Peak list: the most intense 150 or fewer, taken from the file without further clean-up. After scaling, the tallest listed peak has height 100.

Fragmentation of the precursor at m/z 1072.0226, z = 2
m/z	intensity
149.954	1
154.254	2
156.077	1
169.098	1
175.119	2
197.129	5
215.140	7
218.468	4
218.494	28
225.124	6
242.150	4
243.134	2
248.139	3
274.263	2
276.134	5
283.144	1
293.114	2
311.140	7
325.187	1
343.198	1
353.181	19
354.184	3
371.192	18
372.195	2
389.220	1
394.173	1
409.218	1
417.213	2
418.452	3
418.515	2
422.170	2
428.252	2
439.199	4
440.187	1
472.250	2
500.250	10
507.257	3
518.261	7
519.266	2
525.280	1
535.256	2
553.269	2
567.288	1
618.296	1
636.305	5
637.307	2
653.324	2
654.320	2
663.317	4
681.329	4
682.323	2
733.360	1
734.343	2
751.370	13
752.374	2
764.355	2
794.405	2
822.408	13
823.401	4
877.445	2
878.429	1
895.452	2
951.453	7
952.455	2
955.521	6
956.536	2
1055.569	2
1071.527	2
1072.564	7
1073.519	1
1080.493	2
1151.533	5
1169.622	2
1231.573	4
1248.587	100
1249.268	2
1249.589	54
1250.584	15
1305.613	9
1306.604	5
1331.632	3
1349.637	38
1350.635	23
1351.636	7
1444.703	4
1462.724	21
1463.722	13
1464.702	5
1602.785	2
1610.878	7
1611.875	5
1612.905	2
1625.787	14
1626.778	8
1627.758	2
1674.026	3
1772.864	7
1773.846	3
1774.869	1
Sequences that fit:
1) EIQFYLTPAEEAPSGTFSR (confidence 0.99)
Formula: C97H143N23O32
Precursor mass error: +1.7 ppm
Precursor neutral mass: 2142.031 Da
Order not shown by the fragments: E1-I2, G15-T16, F17-S18
Assignments: 169.098: internal-PA | 175.119: y1+ | 215.140: a2+ | 225.124: b2-H2O+ | 242.150: internal-IQ | 243.134: b2+ | 248.139: internal-QF-CO | 276.134: internal-QF | 283.144: internal-FY-CO | 311.140: internal-FY | 343.198: a3+ | 353.181: b3-H2O+ | 354.184: b3-H2O+ isotope | 371.192: b3+ | 372.195: b3+ isotope | 389.220: internal-IQF | 409.218: y3+ | 439.199: internal-QFY | 500.250: b4-H2O+ | 518.261: b4+ | 519.266: b4+ isotope | 567.288: y5+ | 636.305: y6-H2O+ | 637.307: y6-H2O+ isotope | 654.320: y6+ | 663.317: b5-H2O+ | 681.329: b5+ | 733.360: y7-H2O+ | 734.343: y7-NH3+ | 751.370: y7+ | 752.374: y7+ isotope | 794.405: b6+ | 822.408: y8+ | 877.445: b7-H2O+ | 878.429: b7-NH3+ | 895.452: b7+ | 951.453: y9+ | 952.455: y9+ isotope | 1080.493: y10+ | 1151.533: y11+ | 1231.573: y12-NH3+ | 1248.587: y12+ | 1249.589: y12+ isotope | 1250.584: y12+ 2nd isotope | 1331.632: y13-H2O+ | 1349.637: y13+ | 1350.635: y13+ isotope | 1351.636: y13+ 2nd isotope | 1444.703: y14-H2O+ | 1462.724: y14+ | 1463.722: y14+ isotope | 1625.787: y15+ | 1626.778: y15+ isotope | 1772.864: y16+

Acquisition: Species of origin: Drosophila melanogaster. Recorded for this sample: material: flight muscle. The protein sample was treated with trypsin for digestion. Fragment spectra were generated by HCD and measured on Q Exactive HF.